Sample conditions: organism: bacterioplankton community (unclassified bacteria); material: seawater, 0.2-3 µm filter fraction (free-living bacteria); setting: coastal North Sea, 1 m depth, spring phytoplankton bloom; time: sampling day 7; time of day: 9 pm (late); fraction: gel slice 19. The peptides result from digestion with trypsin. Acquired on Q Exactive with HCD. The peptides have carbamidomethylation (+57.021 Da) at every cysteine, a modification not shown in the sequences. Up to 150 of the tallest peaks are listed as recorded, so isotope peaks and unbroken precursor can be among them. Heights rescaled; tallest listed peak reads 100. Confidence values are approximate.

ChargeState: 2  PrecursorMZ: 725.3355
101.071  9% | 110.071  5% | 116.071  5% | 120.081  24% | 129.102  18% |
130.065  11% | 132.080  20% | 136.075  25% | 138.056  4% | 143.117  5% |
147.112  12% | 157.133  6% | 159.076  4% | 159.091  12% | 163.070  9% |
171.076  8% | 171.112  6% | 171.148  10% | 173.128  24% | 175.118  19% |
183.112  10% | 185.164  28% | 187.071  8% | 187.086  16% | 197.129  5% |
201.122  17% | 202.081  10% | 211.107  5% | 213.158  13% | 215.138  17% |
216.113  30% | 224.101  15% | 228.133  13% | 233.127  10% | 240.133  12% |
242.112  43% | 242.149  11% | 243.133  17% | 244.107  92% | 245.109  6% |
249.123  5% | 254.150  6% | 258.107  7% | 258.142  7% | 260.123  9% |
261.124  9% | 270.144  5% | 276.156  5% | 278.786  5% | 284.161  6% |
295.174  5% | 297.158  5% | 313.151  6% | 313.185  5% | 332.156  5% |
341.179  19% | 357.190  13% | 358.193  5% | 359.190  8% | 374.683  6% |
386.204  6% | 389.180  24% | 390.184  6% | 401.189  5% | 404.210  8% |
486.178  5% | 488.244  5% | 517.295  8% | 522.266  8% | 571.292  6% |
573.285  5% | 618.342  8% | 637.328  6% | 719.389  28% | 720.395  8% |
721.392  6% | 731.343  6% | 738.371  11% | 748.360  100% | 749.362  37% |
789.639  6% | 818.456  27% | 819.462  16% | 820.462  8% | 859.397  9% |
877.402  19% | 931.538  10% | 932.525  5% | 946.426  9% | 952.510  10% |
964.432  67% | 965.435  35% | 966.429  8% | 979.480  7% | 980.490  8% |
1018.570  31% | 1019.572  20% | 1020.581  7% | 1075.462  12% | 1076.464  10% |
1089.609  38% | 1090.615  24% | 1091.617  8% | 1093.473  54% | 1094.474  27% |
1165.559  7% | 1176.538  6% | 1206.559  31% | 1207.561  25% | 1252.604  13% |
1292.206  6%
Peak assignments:
- immonium F, 120.081
- immonium W, 159.091
- y1, 175.118
- a2, 216.113
- b2, 244.107
- b2 13C, 245.109
- b3, 357.190
- b3 13C, 358.193
- y6(2+), 374.683
- y4, 522.266
- y6, 748.360
- y6 13C, 749.362
- y7-H2O, 859.397
- y7, 877.402
- y8-H2O, 946.426
- y8, 964.432
- y8 13C, 965.435
- y9-H2O, 1075.462
- y9-H2O 13C, 1076.464
- y9, 1093.473
- y9 13C, 1094.474
- y10, 1206.559
- y10 13C, 1207.561
Potential peptides:
* GWLESEPEAFER	confident, 99%
Molecular formula: C65H92N16O22
Error: -0.5 ppm
Matched intensity: 40%
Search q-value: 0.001
Precursor neutral mass: 1448.656 Da
Cleavage: one end was not made by the enzyme
Residues whose order the peaks leave open: G1-W2, P7-E8, A9-E11